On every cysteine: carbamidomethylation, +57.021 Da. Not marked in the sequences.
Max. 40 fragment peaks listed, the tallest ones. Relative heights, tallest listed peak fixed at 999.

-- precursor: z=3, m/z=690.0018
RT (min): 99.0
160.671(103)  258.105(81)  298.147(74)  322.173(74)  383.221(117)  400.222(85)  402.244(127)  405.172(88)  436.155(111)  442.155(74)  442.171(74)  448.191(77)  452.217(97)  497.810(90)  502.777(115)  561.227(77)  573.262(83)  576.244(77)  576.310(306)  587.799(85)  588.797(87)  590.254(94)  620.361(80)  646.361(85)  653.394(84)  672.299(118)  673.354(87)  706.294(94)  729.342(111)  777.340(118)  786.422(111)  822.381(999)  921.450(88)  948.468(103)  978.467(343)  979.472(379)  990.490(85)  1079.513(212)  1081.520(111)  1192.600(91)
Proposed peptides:
1. DSAADFVAVLTGVMDSSGVAR 0.90
Modifications: none
Theoretical neutral mass: 2066.9943 Da
Precursor error: -5.2 ppm
Share of listed intensity explained: 53%
Observed mass: 2066.984 Da
Labelled peaks:
402.244 y4
442.155 b5-18
452.217 y9-18(2+)
576.310 y6
587.799 y12-18(2+)
777.340 b8
822.381 y8
921.450 y9
978.467 y10
979.472 y10+i
1079.513 y11
1192.600 y12

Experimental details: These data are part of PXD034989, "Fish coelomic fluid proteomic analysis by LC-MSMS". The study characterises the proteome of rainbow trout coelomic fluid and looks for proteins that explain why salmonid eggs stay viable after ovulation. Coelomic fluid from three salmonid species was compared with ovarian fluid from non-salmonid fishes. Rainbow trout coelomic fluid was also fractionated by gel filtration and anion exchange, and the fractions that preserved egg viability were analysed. Digestion was done with trypsin. Instrument: timsTOF Pro.